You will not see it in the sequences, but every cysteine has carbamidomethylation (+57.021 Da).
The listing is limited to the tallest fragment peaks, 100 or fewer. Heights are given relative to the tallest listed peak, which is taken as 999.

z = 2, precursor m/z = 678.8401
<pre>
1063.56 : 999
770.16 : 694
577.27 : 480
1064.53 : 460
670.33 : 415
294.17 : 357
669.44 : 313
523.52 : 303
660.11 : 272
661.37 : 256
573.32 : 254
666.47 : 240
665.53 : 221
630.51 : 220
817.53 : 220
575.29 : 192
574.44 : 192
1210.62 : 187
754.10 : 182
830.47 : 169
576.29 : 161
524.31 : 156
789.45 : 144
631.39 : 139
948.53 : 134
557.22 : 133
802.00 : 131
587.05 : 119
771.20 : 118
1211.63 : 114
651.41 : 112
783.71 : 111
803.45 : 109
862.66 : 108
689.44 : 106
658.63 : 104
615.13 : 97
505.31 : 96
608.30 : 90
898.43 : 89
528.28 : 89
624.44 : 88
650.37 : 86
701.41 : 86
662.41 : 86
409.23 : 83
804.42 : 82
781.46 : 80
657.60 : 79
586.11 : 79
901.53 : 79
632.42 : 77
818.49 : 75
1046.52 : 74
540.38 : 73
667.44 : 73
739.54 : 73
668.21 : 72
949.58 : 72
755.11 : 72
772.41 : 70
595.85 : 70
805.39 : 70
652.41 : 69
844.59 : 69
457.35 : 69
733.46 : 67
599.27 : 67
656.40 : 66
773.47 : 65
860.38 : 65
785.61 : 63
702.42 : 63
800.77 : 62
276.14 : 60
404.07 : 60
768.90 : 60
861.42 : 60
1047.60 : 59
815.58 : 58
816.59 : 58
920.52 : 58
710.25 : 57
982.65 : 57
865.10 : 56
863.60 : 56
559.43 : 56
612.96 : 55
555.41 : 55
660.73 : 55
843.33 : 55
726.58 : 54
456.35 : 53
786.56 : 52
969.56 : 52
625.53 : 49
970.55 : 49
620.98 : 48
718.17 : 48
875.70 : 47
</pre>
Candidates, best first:
#1 RNYAALQMDFK, 99%
Calculated monoisotopic mass: 1355.6656 Da; Cleavages seen: 7 of 10; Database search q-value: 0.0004; Measured neutral mass: 1355.666 Da
Peak assignments: 294.17 y2, 409.23 y3, 540.38 y4, 781.46 y6, 505.31 b4, 689.44 b6, 817.53 b7, 948.53 b8, 1063.56 b9, 1210.62 b10, 650.37 y5-H2O, 1046.52 b9-NH3, 789.45 a7, 920.52 a8, 669.44 precursor-H2O++, 818.49 b7 13C, 949.58 b8 13C, 1047.60 b9-NH3 13C, 1064.53 b9 13C, 1211.63 b10 13C

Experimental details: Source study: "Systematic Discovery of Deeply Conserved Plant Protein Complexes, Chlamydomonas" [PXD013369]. organism=Chlamydomonas reinhardtii. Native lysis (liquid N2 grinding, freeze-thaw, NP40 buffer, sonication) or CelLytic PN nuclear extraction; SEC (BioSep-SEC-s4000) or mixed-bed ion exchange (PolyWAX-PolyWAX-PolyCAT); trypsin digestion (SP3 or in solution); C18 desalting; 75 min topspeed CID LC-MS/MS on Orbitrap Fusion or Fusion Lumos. Sample details: run type: fraction series; strain: UTEX 2337 (cell wall-less); material: whole cells; extract: nuclear extract (CelLytic PN kit); method: size exclusion fractionation (BioSep-SEC-s4000), Orbitrap Fusion; fraction: 27. Digestion protease: trypsin. The fragment scans are low resolution (about ±0.5 m/z).